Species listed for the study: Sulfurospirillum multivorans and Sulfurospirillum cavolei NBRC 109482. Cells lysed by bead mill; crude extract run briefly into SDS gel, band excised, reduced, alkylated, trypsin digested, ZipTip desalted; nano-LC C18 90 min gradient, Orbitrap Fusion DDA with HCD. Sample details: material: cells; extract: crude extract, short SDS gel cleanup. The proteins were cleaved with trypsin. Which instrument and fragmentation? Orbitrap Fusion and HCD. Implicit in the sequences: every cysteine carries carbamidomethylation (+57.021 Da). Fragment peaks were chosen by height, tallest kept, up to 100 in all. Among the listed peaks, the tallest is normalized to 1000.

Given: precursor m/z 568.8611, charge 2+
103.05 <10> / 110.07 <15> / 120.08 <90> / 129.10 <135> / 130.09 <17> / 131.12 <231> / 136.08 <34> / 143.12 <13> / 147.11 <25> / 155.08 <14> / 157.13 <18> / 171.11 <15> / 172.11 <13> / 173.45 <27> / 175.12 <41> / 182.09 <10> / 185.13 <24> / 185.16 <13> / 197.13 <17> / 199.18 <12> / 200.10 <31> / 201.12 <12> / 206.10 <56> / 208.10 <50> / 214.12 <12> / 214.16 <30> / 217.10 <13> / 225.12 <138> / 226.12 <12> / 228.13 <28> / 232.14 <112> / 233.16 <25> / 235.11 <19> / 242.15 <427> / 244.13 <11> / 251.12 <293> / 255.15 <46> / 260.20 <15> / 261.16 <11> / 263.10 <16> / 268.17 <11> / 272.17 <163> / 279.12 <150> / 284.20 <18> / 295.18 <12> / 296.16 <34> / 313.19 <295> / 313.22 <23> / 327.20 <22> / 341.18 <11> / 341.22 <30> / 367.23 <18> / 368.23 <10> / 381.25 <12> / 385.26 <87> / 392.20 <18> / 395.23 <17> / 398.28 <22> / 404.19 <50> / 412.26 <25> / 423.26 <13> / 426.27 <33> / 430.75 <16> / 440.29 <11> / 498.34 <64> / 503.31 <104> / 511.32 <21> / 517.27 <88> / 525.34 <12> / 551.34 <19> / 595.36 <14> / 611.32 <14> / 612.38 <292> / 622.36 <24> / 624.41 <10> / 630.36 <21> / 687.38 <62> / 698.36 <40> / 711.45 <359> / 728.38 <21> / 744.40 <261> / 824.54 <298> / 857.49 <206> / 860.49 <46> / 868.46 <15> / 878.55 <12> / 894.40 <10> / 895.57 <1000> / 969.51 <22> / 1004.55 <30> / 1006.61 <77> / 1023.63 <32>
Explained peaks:
157.13  int. AL-CO
172.11  int. QA-CO
175.12  y_1
185.13  int. AL
200.10  int. QA
214.12  int. VN
214.16  a_2
225.12  b_2-NH3
228.13  int. NL
242.15  b_2
255.15  y_2-NH3
272.17  y_2
284.20  int. ALV
295.18  b_3-H2O
296.16  b_3-NH3
313.19  b_3
327.20  int. LVN
341.22  int. NLL
368.23  y_3-NH3
385.26  y_3
398.28  a_4
412.26  int. QALV
426.27  b_4
440.29  int. LVNL
498.34  y_4
525.34  b_5
595.36  y_5-NH3
612.38  y_5
622.36  b_6-NH3
711.45  y_6
824.54  y_7
878.55  y_8-NH3
895.57  y_8
1006.61  y_9-NH3
1023.63  y_9
Best match: LQALVNLLPR
Probability: 0.99
Precursor error: -0.1 ppm | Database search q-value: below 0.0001 | Taxon: Sulfurospirillum multivorans | Observed mass: 1135.708 Da | Order not fixed by the main ion series: none
Further peaks fit a co-eluting peptide: MFLGGIIGDGR, charge 2, m/z 568.30; its peaks: y_2 232.14, b_2 279.12, b_3 392.20, y_4 404.19, y_5 517.27, y_6 630.36, y_7 687.38, y_8 744.40, y_9 857.49, y_10 1004.55